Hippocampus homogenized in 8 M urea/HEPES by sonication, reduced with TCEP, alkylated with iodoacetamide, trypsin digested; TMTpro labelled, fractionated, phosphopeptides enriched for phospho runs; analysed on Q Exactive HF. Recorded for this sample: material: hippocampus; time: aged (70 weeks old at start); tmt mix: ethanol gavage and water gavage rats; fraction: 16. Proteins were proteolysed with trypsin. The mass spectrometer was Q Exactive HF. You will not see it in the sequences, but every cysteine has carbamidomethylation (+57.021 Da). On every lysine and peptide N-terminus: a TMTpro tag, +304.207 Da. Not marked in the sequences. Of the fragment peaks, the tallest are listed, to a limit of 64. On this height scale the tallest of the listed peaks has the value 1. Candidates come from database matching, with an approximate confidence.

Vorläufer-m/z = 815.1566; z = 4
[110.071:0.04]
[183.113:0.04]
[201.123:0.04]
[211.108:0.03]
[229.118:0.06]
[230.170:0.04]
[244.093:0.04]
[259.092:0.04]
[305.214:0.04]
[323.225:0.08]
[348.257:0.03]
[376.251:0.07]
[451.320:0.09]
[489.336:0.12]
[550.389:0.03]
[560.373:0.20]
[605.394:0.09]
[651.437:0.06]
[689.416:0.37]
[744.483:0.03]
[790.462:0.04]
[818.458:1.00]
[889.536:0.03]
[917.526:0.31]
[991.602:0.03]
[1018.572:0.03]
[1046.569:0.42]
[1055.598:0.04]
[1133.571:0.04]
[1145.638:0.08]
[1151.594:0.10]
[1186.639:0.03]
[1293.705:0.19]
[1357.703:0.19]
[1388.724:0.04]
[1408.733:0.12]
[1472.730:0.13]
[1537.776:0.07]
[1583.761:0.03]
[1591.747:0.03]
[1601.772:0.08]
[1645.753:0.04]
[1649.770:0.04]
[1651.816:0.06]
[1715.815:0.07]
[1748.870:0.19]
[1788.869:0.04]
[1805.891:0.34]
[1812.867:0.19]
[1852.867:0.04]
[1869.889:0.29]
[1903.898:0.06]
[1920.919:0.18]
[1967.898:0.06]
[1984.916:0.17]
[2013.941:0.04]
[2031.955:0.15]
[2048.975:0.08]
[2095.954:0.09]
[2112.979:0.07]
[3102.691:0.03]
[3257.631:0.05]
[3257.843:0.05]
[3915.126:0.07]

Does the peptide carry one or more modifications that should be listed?
Yes, it is modified: oxidation on M20.

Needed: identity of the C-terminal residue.
Lysine (K).

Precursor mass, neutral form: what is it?
The value is 3256.597 Da, the product of (m/z − 1.00728) and 4.

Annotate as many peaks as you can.
451.320 is y1 +K | 605.394 is y3 +PG | 1055.598 is y6 +FM(+15.99)R | 1186.639 is y7 +M | 1357.703 is y9 +GN | 1472.730 is y10 +D | 1601.772 is y11 +E | 1715.815 is y12 +N | 1812.867 is y13 +P | 1869.889 is y14 +G | 1984.916 is y15 +D | 2112.979 is y16 +Q | 376.251 is b1 +A | 489.336 is b2 +L | 560.373 is b3 +A | 689.416 is b4 +E | 818.458 is b5 +E | 917.526 is b6 +V | 1046.569 is b7 +E | 1145.638 is b8 +V | 1388.724 is b10 +QD | 991.602 is y6-CH4SO | 1293.705 is y9-CH4SO | 1408.733 is y10-CH4SO | 1537.776 is y11-CH4SO | 1583.761 is y11-H2O | 1651.816 is y12-CH4SO | 1748.870 is y13-CH4SO | 1805.891 is y14-CH4SO | 1852.867 is y14-NH3 | 1920.919 is y15-CH4SO | 1967.898 is y15-NH3 | 2048.975 is y16-CH4SO | 2095.954 is y16-NH3 | 348.257 is a1 | 790.462 is a5 | 889.536 is a6 | 1018.572 is a7 | 201.123 is internal EV-CO | 211.108 is internal EV-H2O | 229.118 is internal EV | 244.093 is internal QD | 259.092 is internal EE | 305.214 is whole tag

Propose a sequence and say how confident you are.
ALAEEVEVQDGPNEDGNMFM(+15.99)RPGK [0.98]

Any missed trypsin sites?
No site was missed.

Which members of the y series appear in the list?
y1, y3, y6, y7, y9, y10, y11, y12, y13, y14, y15 and y16.

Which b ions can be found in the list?
b1, b2, b3, b4, b5, b6, b7, b8 and b10.